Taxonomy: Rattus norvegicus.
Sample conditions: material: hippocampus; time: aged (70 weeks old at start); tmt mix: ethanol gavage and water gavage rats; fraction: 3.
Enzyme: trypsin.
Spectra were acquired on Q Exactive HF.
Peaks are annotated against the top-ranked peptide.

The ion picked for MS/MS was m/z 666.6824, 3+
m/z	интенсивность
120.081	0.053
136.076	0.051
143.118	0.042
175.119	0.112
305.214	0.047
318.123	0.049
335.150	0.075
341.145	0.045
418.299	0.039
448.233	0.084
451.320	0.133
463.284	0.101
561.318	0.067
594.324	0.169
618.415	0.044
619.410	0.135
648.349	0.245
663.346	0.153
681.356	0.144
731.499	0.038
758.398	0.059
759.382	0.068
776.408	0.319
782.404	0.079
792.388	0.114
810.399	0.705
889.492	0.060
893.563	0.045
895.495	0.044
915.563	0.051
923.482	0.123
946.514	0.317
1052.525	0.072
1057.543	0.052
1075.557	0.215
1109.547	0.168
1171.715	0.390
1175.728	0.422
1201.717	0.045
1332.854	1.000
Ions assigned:
- y1, 175.119
- y2, 335.150
- y3, 448.233
- y4, 561.318
- y5, 648.349
- y6, 776.408
- y7, 889.492
- y8, 946.514
- y9, 1075.557
- b2, 463.284
- b3, 594.324
- b4, 681.356
- b5, 810.399
- b6, 923.482
- b7, 1052.525
- b8, 1109.547
- y2-NH3, 318.123
- y6-H2O, 758.398
- y6-NH3, 759.382
- y9-H2O, 1057.543
- b4-H2O, 663.346
- b5-H2O, 792.388
- a5, 782.404
- cleaved tag, 305.214
Proposed peptide: (tmtpro)-SAMSEIEGIQSLIC(cam)R - high, 99%
Calculated monoisotopic mass: 1997.0246 Da | Precursor error: +0.4 ppm | Explained intensity: 58% | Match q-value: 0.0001 | Neutral mass: 1997.025 Da | Residues whose order the peaks leave open: S1-A2